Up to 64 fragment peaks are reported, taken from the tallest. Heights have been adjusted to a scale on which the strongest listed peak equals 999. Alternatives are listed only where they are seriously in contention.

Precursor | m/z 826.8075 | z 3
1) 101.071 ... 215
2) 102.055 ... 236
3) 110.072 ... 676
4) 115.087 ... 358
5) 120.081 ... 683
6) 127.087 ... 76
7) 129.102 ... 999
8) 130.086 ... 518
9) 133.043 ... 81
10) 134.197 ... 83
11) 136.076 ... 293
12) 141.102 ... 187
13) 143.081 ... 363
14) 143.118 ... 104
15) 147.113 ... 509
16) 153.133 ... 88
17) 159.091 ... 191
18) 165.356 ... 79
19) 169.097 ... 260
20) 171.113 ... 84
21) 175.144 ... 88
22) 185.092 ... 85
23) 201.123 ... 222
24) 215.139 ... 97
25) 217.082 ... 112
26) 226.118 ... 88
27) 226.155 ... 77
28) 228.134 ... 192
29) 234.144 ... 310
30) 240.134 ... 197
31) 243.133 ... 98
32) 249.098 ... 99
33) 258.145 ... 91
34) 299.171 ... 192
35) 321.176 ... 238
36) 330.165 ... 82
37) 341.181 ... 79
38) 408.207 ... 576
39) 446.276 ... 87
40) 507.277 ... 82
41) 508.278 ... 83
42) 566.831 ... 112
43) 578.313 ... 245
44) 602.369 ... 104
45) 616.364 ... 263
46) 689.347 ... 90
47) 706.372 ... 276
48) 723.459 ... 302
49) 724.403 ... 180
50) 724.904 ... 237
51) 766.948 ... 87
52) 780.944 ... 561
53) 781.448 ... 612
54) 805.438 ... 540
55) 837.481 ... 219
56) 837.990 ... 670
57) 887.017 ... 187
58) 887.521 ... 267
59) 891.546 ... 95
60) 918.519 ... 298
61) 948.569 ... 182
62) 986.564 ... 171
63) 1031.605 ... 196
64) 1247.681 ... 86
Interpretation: AAAPRKKPAGPSVSELIVQAVSSSK [0.99]
Modified residues: none; Molecular formula: C108H188N32O34; Calculated mass: 2477.3966 Da; Mass error: +1.7 ppm; Share of listed intensity explained: 76%; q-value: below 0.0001; Protein match: Histone H1.1 (H1-1, P43275); Position in protein: 30-54
Marked peaks:
1) 101.071 ... 215 = immonium Q
2) 102.055 ... 236 = immonium E
3) 110.072 ... 676 = ?
4) 115.087 ... 358 = a2
5) 120.081 ... 683 = ?
6) 127.087 ... 76 = ?
7) 129.102 ... 999 = y1-H2O
8) 130.086 ... 518 = y1-NH3
9) 133.043 ... 81 = ?
10) 134.197 ... 83 = ?
11) 136.076 ... 293 = ?
12) 141.102 ... 187 = int. AP-CO
13) 143.081 ... 363 = b2
14) 143.118 ... 104 = int. AV-CO
15) 147.113 ... 509 = y1
16) 153.133 ... 88 = ?
17) 159.091 ... 191 = ?
18) 165.356 ... 79 = ?
19) 169.097 ... 260 = int. AP
20) 171.113 ... 84 = int. AV
21) 175.144 ... 88 = ?
22) 185.092 ... 85 = int. PS
23) 201.123 ... 222 = ?
24) 215.139 ... 97 = int. EL-CO
25) 217.082 ... 112 = int. SE
26) 226.118 ... 88 = int. PAG
27) 226.155 ... 77 = int. KP
28) 228.134 ... 192 = int. VQ
29) 234.144 ... 310 = y2
30) 240.134 ... 197 = int. AAP
31) 243.133 ... 98 = int. EL
32) 249.098 ... 99 = ?
33) 258.145 ... 91 = int. AVS
34) 299.171 ... 192 = int. VQA
35) 321.176 ... 238 = y3
36) 330.165 ... 82 = int. SEL
37) 341.181 ... 79 = int. GPSV
38) 408.207 ... 576 = y4
39) 446.276 ... 87 = b9++
40) 507.277 ... 82 = y5
41) 508.278 ... 83 = ?
42) 566.831 ... 112 = b12++
43) 578.313 ... 245 = y6
44) 602.369 ... 104 = ?
45) 616.364 ... 263 = b13++
46) 689.347 ... 90 = y7-NH3
47) 706.372 ... 276 = y7
48) 723.459 ... 302 = b7
49) 724.403 ... 180 = b15++
50) 724.904 ... 237 = b15++ M+1
51) 766.948 ... 87 = ?
52) 780.944 ... 561 = b16++
53) 781.448 ... 612 = b16++ M+1
54) 805.438 ... 540 = y8
55) 837.481 ... 219 = b17++
56) 837.990 ... 670 = ?
57) 887.017 ... 187 = b18++
58) 887.521 ... 267 = b18++ M+1
59) 891.546 ... 95 = b9
60) 918.519 ... 298 = y9
61) 948.569 ... 182 = b10
62) 986.564 ... 171 = b20++
63) 1031.605 ... 196 = y10
64) 1247.681 ... 86 = y12

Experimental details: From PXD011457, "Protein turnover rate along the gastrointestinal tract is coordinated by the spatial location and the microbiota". Species of origin: Mus musculus. Conditions of this sample: fraction: SAX fraction pH 11. Enzyme used for proteolysis: trypsin. Frag. method: HCD.